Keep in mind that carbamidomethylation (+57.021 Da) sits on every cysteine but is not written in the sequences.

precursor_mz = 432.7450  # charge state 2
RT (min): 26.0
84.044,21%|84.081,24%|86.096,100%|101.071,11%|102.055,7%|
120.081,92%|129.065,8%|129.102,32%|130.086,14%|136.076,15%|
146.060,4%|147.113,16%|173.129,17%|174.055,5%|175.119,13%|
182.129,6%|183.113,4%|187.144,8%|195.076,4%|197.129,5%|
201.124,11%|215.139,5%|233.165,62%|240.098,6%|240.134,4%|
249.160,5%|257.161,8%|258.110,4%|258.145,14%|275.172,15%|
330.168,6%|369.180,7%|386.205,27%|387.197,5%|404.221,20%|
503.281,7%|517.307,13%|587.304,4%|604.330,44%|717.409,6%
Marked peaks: 147.113 -> y(1) +K, 275.172 -> y(2) +Q, 404.221 -> y(3) +E, 503.281 -> y(4) +V, 604.330 -> y(5) +T, 717.409 -> y(6) +I, 129.102 -> y(1)-H2O, 130.086 -> y(1)-NH3, 257.161 -> y(2)-H2O, 258.145 -> y(2)-NH3, 386.205 -> y(3)-H2O, 587.304 -> y(5)-NH3, 233.165 -> a(2), 173.129 -> internal TV-CO, 183.113 -> internal TV-H2O, 187.144 -> internal IT-CO, 197.129 -> internal IT-H2O, 201.124 -> internal TV, 215.139 -> internal IT, 240.098 -> internal EQ-H2O, 258.110 -> internal EQ, 330.168 -> internal TVE, 84.044 -> E-H2O immonium, 84.081 -> K-NH3 immonium, 86.096 -> L/I immonium, 101.071 -> Q immonium, 102.055 -> E immonium, 120.081 -> F immonium
Top hit: FITVEQK
ID confidence: 0.99
Other candidates: -
Modifications: none | Molecular formula: C40H65N9O12 | Theoretical neutral mass: 863.4753 Da | Precursor error: +0.2 ppm | Matched intensity: 87% | Bonds covered: 6 of 6 | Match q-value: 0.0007 | Protein's organism: Pisum sativum | Precursor neutral mass: 863.475 Da | Order not shown by the fragments: none

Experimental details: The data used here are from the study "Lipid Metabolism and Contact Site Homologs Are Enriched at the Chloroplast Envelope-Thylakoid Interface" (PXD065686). In terms of species, the sample is from Lathyrus oleraceus. Recorded for this sample: material: chloroplast membrane fraction; extract: sucrose gradient membrane fraction, in-gel tryptic digest. Protease: trypsin. Analysis was carried out on Orbitrap Eclipse.